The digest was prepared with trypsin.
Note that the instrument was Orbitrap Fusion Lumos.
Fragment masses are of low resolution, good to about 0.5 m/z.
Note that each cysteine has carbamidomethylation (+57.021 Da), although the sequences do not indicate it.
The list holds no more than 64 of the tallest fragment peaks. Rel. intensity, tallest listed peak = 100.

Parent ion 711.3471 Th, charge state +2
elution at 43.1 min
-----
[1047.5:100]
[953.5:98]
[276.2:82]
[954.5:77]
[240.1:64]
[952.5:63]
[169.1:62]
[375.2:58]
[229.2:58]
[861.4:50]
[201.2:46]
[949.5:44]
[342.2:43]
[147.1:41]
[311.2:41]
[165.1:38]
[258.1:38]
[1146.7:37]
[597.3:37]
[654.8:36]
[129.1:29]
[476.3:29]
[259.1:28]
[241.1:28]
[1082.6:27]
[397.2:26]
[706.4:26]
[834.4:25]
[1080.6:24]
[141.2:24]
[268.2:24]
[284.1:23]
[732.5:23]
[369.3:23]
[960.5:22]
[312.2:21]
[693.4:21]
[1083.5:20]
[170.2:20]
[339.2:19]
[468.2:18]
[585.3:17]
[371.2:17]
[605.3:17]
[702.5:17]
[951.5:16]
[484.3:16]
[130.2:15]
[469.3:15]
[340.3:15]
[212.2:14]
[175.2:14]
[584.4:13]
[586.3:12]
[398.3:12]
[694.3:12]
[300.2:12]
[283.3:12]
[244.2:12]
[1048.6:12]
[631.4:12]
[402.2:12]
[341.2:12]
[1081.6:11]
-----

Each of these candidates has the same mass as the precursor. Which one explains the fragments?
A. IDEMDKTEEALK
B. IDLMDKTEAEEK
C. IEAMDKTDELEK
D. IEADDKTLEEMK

Which one? B, IDLMDKTEAEEK. b and y ions matched: 5 for A, 13 for B, 4 for C and 3 for D.

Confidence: 99%
Assignments:
129.1,y1-18
147.1,y1
201.2,a2
229.2,b2
258.1,y2-18
276.2,y2
342.2,b3
476.3,y4
597.3,y10(2+)
605.3,y5
654.8,y11(2+)
702.5,prec-18(2+)
706.4,y6
834.4,y7
949.5,y8
1080.6,y9
1081.6,y9 iso1
1146.7,b10